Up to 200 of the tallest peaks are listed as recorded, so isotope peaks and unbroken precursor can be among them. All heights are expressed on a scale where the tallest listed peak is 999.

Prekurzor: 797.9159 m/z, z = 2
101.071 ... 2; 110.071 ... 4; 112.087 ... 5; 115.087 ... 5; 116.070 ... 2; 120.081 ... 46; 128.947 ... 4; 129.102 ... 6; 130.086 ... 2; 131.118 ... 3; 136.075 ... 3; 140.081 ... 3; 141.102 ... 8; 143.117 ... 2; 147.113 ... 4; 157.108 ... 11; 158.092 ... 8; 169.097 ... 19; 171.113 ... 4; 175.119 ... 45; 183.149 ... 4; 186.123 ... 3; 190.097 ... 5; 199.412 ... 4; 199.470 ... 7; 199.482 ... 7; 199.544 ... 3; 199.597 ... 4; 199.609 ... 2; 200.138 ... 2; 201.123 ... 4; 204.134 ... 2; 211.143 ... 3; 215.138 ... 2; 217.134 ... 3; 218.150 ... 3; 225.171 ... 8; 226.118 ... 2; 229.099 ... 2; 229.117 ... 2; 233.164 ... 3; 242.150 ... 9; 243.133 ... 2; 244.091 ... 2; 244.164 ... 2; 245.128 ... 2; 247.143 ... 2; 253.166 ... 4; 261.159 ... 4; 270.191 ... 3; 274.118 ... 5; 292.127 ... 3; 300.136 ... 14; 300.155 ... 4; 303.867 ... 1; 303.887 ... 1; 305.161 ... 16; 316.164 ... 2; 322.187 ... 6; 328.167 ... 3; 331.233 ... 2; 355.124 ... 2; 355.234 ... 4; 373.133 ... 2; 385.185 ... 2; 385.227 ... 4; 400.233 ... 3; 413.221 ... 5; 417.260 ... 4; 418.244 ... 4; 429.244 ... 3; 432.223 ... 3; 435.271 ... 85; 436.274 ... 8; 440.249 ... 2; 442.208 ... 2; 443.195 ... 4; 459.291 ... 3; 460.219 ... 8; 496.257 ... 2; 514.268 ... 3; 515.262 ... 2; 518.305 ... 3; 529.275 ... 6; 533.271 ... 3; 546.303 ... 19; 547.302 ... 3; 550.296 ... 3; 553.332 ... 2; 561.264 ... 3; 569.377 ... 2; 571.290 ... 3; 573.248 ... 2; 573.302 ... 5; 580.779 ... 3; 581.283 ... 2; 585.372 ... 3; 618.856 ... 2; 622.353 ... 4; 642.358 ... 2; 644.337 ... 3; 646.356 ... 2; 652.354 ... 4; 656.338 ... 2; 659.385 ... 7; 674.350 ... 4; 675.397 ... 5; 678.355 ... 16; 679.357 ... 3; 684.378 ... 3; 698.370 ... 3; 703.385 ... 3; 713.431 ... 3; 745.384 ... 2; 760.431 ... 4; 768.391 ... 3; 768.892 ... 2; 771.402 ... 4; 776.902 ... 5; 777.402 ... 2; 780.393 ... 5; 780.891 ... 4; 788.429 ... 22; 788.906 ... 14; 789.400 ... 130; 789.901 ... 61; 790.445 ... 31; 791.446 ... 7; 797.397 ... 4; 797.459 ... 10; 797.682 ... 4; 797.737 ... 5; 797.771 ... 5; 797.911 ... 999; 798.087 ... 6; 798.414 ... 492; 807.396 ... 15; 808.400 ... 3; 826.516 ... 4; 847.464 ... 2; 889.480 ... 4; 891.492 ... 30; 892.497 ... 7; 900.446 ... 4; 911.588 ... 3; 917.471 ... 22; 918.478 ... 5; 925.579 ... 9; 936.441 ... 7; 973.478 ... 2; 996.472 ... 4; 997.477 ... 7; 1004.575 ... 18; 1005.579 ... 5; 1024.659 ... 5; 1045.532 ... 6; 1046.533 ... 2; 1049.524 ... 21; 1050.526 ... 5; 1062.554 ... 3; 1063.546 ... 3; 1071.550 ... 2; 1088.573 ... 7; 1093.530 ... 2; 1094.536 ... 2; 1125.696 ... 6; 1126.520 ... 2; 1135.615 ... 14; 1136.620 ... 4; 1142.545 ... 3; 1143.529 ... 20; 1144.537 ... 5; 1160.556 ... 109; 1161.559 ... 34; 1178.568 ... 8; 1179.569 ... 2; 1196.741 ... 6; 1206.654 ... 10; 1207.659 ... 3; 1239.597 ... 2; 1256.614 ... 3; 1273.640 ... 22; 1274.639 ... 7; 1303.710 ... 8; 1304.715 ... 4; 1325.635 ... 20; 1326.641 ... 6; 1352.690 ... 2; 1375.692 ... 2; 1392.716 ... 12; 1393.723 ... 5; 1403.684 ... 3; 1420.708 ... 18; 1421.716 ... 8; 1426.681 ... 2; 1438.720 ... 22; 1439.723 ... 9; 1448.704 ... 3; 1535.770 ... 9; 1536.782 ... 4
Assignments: y1 = 175.12 | y2 = 322.19 | y3 = 435.27 | y4 = 550.30 | y5 = 678.36 | y6 = 807.40 | y7 = 936.44 | y8 = 1049.52 | y9 = 1178.57 | y10 = 1325.64 | y11 = 1438.72 | b2 = 270.19 | b3 = 417.26 | b4 = 546.30 | b5 = 659.39 | b6 = 788.43 | b7 = 917.47 | b8 = 1045.53 | b9 = 1160.56 | b9(2+) = 580.78 | b10 = 1273.64 | b11 = 1420.71 | y1-H2O = 157.11 | y1-NH3 = 158.09 | y2-NH3 = 305.16 | y3-NH3 = 418.24 | y4-NH3 = 533.27 | b2-NH3 = 253.17 | b3-NH3 = 400.23 | b4-NH3 = 529.28 | b5-NH3 = 642.36 | b6-NH3 = 771.40 | b7-NH3 = 900.45 | b8-H2O(2+) = 514.27 | b9-H2O = 1142.55 | b9-NH3 = 1143.53 | b10-NH3 = 1256.61 | b11-NH3 = 1403.68 | a4 = 518.31 | a6 = 760.43 | a7 = 889.48 | a11 = 1392.72 | p-H2O(2+) = 788.91 | p-NH3(2+) = 789.40 | p(2+) = 797.91 | internal DL-CO = 201.12 | internal EL-CO = 215.14 | internal DL = 229.12 | internal LF-CO = 233.16 | internal EL = 243.13 | internal QD = 244.09 | internal LF = 261.16 | internal EQD-H2O = 355.12 | internal EQD = 373.13 | immonium Q = 101.07 | immonium R-NH3 = 112.09 | immonium F = 120.08 | y3 M+1 = 436.27 | b4 M+1 = 547.30 | b9(2+) M+1 = 581.28 | y5 M+1 = 679.36 | p-NH3(2+) M+1 = 789.90 | p(2+) M+1 = 798.41 | y6 M+1 = 808.40 | b7 M+1 = 918.48 | b8 M+1 = 1046.53 | y8 M+1 = 1050.53 | b9-NH3 M+1 = 1144.54 | b9 M+1 = 1161.56 | y9 M+1 = 1179.57 | b10 M+1 = 1274.64 | y10 M+1 = 1326.64 | a11 M+1 = 1393.72 | b11 M+1 = 1421.72 | y11 M+1 = 1439.72
Proposed sequence: RLFELEEQDLFR (99%)
Share of listed intensity explained: 81% | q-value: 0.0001 | Protein match: EH domain-containing protein 2 (EHD2, Q9NZN4)

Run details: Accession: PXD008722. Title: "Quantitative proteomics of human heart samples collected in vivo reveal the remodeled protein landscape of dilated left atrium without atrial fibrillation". Source species: Homo sapiens. Recorded for this sample: material: right atrium biopsy; clinical group: mitral valve regurgitation; fraction: 5. The protein sample was treated with trypsin for digestion. Spectra from Q Exactive, fragmentation method HCD.